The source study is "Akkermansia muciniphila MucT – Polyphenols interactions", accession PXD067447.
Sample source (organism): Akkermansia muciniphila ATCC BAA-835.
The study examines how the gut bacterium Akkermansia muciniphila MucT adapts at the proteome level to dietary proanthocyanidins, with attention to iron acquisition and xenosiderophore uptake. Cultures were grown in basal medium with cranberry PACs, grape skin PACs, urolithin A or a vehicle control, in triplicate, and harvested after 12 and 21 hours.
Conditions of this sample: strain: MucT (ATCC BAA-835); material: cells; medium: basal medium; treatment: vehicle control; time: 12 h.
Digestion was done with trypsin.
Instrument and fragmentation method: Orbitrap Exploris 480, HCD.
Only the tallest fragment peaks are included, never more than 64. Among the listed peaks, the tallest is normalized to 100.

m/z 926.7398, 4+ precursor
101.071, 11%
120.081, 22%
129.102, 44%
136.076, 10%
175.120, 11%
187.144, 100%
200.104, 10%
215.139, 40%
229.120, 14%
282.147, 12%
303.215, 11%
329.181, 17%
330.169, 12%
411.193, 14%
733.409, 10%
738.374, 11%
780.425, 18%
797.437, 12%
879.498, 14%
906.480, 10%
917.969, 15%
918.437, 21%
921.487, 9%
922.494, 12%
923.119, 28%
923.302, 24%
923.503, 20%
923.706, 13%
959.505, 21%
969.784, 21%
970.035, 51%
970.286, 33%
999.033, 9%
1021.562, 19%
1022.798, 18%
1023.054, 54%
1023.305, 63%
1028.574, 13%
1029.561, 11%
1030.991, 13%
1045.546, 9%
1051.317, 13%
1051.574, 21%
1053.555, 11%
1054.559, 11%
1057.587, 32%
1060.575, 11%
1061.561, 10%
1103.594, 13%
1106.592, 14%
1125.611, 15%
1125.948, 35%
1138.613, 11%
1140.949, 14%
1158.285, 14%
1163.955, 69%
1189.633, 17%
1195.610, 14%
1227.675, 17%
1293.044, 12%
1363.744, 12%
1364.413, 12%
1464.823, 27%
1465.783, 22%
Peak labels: 187.14 a2, 1163.96 y32 3+, 129.10 y1-H2O, 215.14 b2, 1125.95 y31 3+ 13C, 1057.59 y29 3+, 1464.82 y13, 120.08 immonium F, 780.43 y7, 1125.61 y31 3+, 879.50 y8, 1106.59 y30 3+, 1028.57 y28 3+, 330.17 b3, 922.49 parent-NH3 4+, 136.08 immonium Y
What it could be:
  TLDGFSGSSVNIDKEISFTLKPFEVLVYEGGKVK	0.60